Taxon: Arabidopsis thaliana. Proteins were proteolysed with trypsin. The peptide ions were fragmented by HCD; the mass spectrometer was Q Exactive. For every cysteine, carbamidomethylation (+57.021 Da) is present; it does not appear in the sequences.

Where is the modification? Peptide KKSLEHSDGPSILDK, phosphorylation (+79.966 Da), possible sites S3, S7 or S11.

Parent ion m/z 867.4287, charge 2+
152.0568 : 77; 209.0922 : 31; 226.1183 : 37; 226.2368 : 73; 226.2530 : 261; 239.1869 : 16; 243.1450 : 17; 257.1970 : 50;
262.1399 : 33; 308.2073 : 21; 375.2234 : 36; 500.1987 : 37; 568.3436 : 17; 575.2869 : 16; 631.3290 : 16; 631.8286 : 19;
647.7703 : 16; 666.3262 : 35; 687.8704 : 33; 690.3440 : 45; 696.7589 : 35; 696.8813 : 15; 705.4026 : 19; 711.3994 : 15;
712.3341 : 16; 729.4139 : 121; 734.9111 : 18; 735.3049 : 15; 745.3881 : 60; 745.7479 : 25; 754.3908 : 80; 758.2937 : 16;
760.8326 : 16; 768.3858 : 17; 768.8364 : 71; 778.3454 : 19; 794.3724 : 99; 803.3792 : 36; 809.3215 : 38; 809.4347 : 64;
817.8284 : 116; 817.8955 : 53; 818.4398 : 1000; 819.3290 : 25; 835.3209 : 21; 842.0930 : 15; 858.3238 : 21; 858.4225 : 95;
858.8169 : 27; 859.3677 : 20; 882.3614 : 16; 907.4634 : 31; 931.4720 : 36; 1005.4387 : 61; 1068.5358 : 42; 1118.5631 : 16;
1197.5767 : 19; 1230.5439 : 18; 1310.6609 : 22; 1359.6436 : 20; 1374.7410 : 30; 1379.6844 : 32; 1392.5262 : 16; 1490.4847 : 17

S3 fits b5 at 666.3262, y9 at 931.4720 and y10 at 1068.5358; the alternative, S7, fails to. Ion evidence (y7 at 729.4139, b8 at 1005.4387 and y10 at 1068.5358) fits S3, not S11. The site is S3: KKS(+79.97)LEHSDGPSILDK.

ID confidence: firm, 99%
Peak labels: 239.1869 = b2-H2O; 257.1970 = b2; 262.1399 = y2; 375.2234 = y3; 568.3436 = b5-H3PO4; 631.3290 = b12-H3PO4++; 631.8286 = b12-H3PO4++ isotope; 666.3262 = b5; 687.8704 = b13-H3PO4++; 690.3440 = y13-H3PO4++; 705.4026 = b6-H3PO4; 711.3994 = y7-H2O; 729.4139 = y7; 745.3881 = b14-H3PO4++; 754.3908 = y14-H3PO4++; 794.3724 = b14++; 803.3792 = b6; 818.4398 = precursor-H3PO4++; 858.4225 = precursor-H2O++; 907.4634 = b8-H3PO4; 931.4720 = y9; 1005.4387 = b8; 1068.5358 = y10; 1197.5767 = y11; 1310.6609 = y12; 1359.6436 = b12; 1374.7410 = b13-H3PO4; 1379.6844 = y13-H3PO4